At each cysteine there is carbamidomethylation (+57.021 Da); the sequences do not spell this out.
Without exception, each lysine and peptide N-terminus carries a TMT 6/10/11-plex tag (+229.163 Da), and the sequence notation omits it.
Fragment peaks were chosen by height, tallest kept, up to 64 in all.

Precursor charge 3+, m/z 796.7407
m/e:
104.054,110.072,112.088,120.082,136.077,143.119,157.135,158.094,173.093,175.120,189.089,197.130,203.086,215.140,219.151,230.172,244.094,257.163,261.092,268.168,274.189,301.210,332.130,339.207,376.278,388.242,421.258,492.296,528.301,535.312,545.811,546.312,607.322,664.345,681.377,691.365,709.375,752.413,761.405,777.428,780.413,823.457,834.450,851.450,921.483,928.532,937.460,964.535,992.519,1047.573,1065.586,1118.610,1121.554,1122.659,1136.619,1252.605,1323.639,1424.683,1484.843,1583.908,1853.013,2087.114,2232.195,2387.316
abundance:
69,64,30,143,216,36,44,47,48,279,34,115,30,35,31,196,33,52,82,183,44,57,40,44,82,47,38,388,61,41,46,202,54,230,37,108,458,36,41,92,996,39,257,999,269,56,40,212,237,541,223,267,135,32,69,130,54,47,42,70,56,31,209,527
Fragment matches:
175.120  y1 +R
274.189  y2 +V
421.258  y3 +F
492.296  y4 +A
607.322  y5 +D
664.345  y6 +G
777.428  y7 +I
834.450  y8 +G
921.483  y9 +S
992.519  y10 +A
1121.554  y11 +E
1252.605  y12 +M
1323.639  y13 +A
1424.683  y14 +T
546.312  b4
709.375  b5 +Y
780.413  b6 +A
851.450  b7 +A
964.535  b8 +L
1065.586  b9 +T
1136.619  b10 +A
158.094  y1-NH3
257.163  y2-NH3
528.301  b4-H2O
691.365  b5-H2O
1047.573  b9-H2O
1118.610  b10-H2O
681.377  a5
752.413  a6
823.457  a7
173.093  internal-TA
197.130  internal-LT-H2O
203.086  internal-AM
215.140  internal-LT
244.094  internal-GDA
261.092  internal-ME
332.130  internal-AME
104.054  Imm-M
112.088  Imm-R-NH3
120.082  Imm-F
136.077  Imm-Y
230.172  intact tag
Peptide: GGTTYAALTAMEASGIGDAFVR
Reliability: secure
Monoisotopic mass: 2387.1994 Da
Precursor mass error: +0.4 ppm
Matched intensity: 81%
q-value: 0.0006
Taxon: Cupriavidus necator
Measured neutral mass: 2387.200 Da

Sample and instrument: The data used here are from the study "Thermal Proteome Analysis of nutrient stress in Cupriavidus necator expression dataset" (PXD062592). The analysed material came from Cupriavidus necator H16. Experimental condition: strain: H16; material: cells. Enzyme used for proteolysis: trypsin. Instrument: Q Exactive. Peaks come from MaxQuant's processed lists, in which most multiply charged fragments are given as 1+.